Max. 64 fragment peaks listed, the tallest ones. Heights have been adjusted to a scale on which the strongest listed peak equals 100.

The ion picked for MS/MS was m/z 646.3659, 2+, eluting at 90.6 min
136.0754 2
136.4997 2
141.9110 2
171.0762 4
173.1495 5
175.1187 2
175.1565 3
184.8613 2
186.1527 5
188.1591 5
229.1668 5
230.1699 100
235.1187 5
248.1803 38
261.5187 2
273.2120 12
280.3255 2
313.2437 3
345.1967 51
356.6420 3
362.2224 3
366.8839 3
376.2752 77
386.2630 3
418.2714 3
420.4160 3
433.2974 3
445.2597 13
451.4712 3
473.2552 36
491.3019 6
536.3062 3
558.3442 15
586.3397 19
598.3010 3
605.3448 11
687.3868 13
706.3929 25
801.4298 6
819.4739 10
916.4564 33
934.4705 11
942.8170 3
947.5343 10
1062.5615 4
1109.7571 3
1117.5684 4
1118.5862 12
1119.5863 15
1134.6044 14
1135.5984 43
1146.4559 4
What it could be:
1. (tmt)-DQLTNDK(tmt) (0.99)
Bond coverage: 6 of 6
From protein: Vimentin (VIM, P08670)
Location: 162-168
Taxon: Homo sapiens
Precursor neutral mass: 1290.717 Da
Order taken from the database: none
Assignments:
y1: 376.2752
y2: 491.3019
y3: 605.3448
y4: 706.3929
y5: 819.4739
y6: 947.5343
b1: 345.1967
b2: 473.2552
b3: 586.3397
b4: 687.3868
b5: 801.4298
b6: 916.4564
a2: 445.2597
a3: 558.3442
cleaved tag: 230.1699

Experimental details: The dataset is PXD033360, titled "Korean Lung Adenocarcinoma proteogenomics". Origin (species): Homo sapiens. Recorded for this sample: material: lung tissue; clinical group: never-smoker lung adenocarcinoma without EGFR or ALK alteration; extract: tryptic peptides, high-pH reversed-phase fraction, global proteome; fraction: 3. The proteins were cleaved with trypsin. Data were collected with HCD fragmentation on Q Exactive.